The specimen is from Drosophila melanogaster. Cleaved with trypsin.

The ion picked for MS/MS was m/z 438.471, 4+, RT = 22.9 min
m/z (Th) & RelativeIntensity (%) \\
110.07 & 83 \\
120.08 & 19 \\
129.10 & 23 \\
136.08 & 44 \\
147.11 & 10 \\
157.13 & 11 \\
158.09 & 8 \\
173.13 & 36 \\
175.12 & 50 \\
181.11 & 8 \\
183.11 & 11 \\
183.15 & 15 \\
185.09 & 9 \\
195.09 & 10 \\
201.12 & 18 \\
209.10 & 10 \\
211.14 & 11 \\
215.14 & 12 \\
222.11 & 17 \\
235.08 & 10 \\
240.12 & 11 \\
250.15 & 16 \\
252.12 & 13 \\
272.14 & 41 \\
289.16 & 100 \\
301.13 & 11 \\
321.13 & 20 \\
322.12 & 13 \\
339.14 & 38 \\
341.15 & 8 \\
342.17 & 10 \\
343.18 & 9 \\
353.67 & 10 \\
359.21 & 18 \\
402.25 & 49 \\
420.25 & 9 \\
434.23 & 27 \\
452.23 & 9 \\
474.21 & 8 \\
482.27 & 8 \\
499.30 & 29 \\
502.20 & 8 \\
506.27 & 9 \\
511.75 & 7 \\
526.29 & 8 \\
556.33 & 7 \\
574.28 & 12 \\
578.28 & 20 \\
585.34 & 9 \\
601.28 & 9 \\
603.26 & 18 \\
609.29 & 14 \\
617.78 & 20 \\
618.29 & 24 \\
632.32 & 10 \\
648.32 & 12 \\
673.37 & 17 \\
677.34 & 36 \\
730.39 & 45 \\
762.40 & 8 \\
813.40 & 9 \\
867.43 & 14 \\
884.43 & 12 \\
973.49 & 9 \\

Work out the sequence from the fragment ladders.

The precursor has m/z 438.471 and charge 4+, which gives a neutral mass of 1749.855 Da.

y ions in order from the C-terminus, measured from water plus a proton (19.018):
y1 175.12: +156.10 = R
y2 289.16: +114.04 = N
y3 402.25: +113.09 = L/I
y4 499.30: +97.05 = P
y6 673.37: +174.07 = possibly S + S
y7 730.39: +57.02 = G
From the final y ion to the full peptide (MH+): 1020.47 = a stretch of undetermined residues

b ladder, starting at 1.007 for a proton, read from the N-terminus:
b ion 339.14: +338.13 = a stretch of undetermined residues
b ion 502.20: +163.06 = Y
b ion 603.26: +101.06 = T
b ion 813.40: +210.14 = a gap that may be L/I + P (this step gives no order)
b ion 884.43: +71.03 = A

Between the cleavages of b 884.43 and y 730.39, by the precursor mass: 137.05 = H

Sequence with mass gaps: [338.13]YT[210.14]AHG[174.07]PLNR. Read L as L or I.

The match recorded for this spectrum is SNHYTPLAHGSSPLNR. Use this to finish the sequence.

338.13 Da is SNH, whose residues add up to 338.134.
210.14 Da is PL, whose residues add up to 210.137.
174.07 Da is SS, whose residues add up to 174.064.
Calculated mass 1749.855 Da; observed 1749.855 Da.

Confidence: almost certain, 99%
Annotated peaks:
* 289.16 = y2
* 110.07 = H immonium
* 175.12 = y1
* 402.25 = y3
* 730.39 = y7
* 136.08 = Y immonium
* 272.14 = y2-17
* 339.14 = b3
* 499.30 = y4
* 434.23 = y8^2
* 618.29 = b12-18^2+i
* 321.13 = b3-18
* 617.78 = b12-18^2
* 603.26 = b5
* 673.37 = y6
* 250.15 = y4^2
* 183.15 = internal PL-28
* 322.12 = b3-17
* 884.43 = b8
* 574.28 = b11-18^2
* 211.14 = internal PL
* 301.13 = internal HY
* 195.09 = internal HG
* 209.10 = internal AH
* 813.40 = b7
* 526.29 = y10^2
* 502.20 = b4
* 474.21 = a4
* 181.11 = internal AH-28
* 482.27 = y4-17
* 158.09 = y1-17